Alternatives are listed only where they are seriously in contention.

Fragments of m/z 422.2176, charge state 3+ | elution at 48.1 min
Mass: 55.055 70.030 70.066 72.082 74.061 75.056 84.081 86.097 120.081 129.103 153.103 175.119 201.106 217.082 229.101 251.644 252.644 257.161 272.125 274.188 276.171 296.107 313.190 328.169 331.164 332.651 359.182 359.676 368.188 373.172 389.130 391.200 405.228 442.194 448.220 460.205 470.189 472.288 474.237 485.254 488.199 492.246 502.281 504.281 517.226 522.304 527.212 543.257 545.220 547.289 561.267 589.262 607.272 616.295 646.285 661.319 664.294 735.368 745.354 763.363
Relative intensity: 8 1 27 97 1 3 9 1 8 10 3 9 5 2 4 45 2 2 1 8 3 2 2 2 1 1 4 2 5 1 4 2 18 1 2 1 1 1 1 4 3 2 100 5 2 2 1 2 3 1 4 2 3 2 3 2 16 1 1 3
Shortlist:
#1 FKDTDGVPMVR - 0.99
Elemental formula: C55H89N15O17S
Calculated mass: 1263.6282 Da
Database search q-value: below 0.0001
Protein: 6-phosphogluconate dehydrogenase, decarboxylating (CNAG_07561, J9VI11)
Position in protein: 243-253
Observed mass: 1263.631 Da
Residues the ladder does not order: F1-K2
Peak identities: 175.12 -> y1+, 274.19 -> y2+, 405.23 -> y3+, 502.28 -> y4+, 251.64 -> y4++, 276.17 -> b2+, 391.20 -> b3+, 492.25 -> b4+, 607.27 -> b5+, 664.29 -> b6+, 332.65 -> b6++, 763.36 -> b7+, 257.16 -> y2-NH3+, 485.25 -> y4-NH3+, 474.24 -> b4-H2O+, 589.26 -> b5-H2O+, 646.29 -> b6-H2O+, 745.35 -> b7-H2O+, 735.37 -> a7+, 201.11 -> internal PM-CO, 217.08 -> internal DT, 229.10 -> internal PM, 272.13 -> internal DGV, 328.17 -> internal VPM, 373.17 -> internal TDGV, 389.13 -> internal DTDG, 460.21 -> internal KDTD, 70.07 -> Imm-P, 72.08 -> Imm-V, 74.06 -> Imm-T, 84.08 -> Imm-K-NH3, 120.08 -> Imm-F

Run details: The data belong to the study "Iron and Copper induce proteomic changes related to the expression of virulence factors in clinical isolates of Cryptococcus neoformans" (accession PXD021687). The sample was sourced from Cryptococcus neoformans VNI. Experimental condition: strain: clinical isolate 2807 (VNI); material: cytoplasmic protein extract of yeast cells; medium: minimal medium. Protein cleavage by trypsin. The experiment used Q Exactive HF as its mass spectrometer.